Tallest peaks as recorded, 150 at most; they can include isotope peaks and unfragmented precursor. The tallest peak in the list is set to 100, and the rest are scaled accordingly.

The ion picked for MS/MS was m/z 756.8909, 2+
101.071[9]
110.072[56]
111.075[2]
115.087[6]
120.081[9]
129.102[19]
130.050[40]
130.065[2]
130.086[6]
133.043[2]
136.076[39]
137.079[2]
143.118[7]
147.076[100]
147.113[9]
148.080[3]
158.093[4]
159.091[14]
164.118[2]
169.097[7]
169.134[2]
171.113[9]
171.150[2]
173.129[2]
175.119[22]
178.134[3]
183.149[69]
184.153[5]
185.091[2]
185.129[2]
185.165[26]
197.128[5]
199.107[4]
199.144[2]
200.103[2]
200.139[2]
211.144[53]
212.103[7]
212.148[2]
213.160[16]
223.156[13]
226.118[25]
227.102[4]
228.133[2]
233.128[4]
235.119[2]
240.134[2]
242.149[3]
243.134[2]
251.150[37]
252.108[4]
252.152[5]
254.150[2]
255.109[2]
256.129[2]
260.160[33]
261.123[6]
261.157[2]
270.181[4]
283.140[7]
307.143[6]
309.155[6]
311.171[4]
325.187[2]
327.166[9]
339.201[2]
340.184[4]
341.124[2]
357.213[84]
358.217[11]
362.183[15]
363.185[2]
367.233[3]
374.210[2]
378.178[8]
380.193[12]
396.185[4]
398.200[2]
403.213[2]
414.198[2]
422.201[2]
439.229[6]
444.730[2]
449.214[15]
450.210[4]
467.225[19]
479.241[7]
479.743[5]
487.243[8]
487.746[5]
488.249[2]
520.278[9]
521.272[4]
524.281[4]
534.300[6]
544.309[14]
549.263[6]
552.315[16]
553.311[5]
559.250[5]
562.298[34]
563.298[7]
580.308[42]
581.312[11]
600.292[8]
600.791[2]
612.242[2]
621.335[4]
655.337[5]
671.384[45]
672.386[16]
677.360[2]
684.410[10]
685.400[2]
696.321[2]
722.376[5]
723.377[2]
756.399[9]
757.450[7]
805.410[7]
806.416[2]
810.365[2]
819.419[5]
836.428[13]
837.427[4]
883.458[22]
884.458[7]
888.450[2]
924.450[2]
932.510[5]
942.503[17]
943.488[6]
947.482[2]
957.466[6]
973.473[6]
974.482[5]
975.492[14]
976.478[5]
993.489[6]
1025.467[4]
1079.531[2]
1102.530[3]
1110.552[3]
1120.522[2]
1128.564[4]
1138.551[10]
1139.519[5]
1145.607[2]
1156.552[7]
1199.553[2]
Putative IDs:
- HLESLPQTSYPLQ [secure, 99%]
Elemental formula: C68H105N17O22
Calculated mass: 1511.7620 Da
Precursor mass error: +3.5 ppm
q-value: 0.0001
Protein: NADH:ubiquinone oxidoreductase 18.4kD subunit (nuo18.4, Q7RWU3)
Precursor neutral mass: 1511.767 Da
Identified fragments: 147.076 y1, 260.160 y2, 357.213 y3, 520.278 y4, 251.150 b2, 380.193 b3, 467.225 b4, 580.308 b5, 677.360 b6, 805.410 b7, 403.213 b7++, 993.489 b9, 1156.552 b10, 130.050 y1-NH3, 242.149 y2-H2O, 243.134 y2-NH3, 339.201 y3-H2O, 340.184 y3-NH3, 362.183 b3-H2O, 449.214 b4-H2O, 562.298 b5-H2O, 888.450 b8-H2O, 444.730 b8-H2O++, 975.492 b9-H2O, 976.478 b9-NH3, 1138.551 b10-H2O, 223.156 a2, 439.229 a4, 552.315 a5, 1128.564 a10, 183.149 int. LP-CO, 211.144 int. LP, 226.118 int. PQ, 233.128 int. YP-CO, 261.123 int. YP, 309.155 int. PQT-H2O, 327.166 int. PQT, 374.210 int. YPL, 414.198 int. PQTS, 101.071 Q immonium, 110.072 H immonium, 136.076 Y immonium, 111.075 H immonium isotope, 137.079 Y immonium isotope, 148.080 y1 isotope, 184.153 int. LP-CO isotope, 212.148 int. LP isotope, 252.152 b2 isotope, 358.217 y3 isotope, 363.185 b3-H2O isotope, 563.298 b5-H2O isotope, 581.312 b5 isotope, 806.416 b7 isotope

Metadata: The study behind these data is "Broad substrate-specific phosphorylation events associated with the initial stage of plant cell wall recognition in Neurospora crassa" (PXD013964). Source organism: Neurospora crassa. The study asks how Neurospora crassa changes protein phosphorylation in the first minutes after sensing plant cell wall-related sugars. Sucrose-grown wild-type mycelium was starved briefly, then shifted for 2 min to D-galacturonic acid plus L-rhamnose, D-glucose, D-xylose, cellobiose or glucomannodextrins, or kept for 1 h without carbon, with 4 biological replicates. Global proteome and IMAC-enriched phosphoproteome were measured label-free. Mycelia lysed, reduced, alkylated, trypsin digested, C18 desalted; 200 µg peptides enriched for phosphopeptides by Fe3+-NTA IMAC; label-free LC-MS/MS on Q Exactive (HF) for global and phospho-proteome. Sample details: strain: FGSC 2489; genotype: wild type; medium: Vogel's salts, pre-grown on 2% sucrose; treatment: glucomannodextrins; dose: 2 mM; time: 2 minute. The peptides come from proteins digested with trypsin.